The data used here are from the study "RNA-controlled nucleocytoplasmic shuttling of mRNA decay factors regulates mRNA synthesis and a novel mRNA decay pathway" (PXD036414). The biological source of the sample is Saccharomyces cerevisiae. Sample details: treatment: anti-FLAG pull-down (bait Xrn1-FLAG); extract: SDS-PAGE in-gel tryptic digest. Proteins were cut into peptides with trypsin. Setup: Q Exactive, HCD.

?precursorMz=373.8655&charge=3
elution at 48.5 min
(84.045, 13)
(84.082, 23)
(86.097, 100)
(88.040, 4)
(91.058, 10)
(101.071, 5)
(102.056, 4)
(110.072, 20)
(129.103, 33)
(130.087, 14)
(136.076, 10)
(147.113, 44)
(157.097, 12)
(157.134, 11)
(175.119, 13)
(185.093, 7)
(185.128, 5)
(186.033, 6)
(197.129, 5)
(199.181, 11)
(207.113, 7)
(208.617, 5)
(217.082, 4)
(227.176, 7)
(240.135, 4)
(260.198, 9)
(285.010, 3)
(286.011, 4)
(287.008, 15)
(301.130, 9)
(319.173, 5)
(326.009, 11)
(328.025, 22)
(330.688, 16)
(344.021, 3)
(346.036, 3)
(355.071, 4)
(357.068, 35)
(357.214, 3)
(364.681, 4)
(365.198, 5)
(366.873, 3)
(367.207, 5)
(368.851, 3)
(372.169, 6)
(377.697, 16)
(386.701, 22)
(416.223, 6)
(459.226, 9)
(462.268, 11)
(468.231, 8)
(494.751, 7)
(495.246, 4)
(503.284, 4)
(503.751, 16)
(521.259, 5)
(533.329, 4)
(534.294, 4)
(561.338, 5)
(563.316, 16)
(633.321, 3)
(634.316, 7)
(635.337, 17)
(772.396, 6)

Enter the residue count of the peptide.
A total of 10 residues.

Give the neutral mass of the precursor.
1118.575 Da [(m/z − 1.00728) × 3].

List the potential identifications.
LAYHTTTGQK
Est. probability: 0.99

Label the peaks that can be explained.
84.045 (Imm-Q-NH3); 84.082 (Imm-K-NH3); 86.097 (Imm-L/I); 101.071 (Imm-Q); 110.072 (Imm-H); 129.103 (y1-H2O); 130.087 (y1-NH3); 136.076 (Imm-Y); 147.113 (y1); 157.134 (a2); 185.128 (b2); 301.130 (int YH); 372.169 (int AYH); 377.697 (y7-H2O 2+); 386.701 (y7 2+); 459.226 (y8-H2O 2+); 468.231 (y8 2+); 494.751 (y9-H2O 2+); 503.751 (y9 2+); 534.294 (y5); 635.337 (y6); 772.396 (y7)

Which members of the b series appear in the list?
b2.

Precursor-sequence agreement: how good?
Calculation gives m/z 373.8646, hence an error of +2.4 ppm.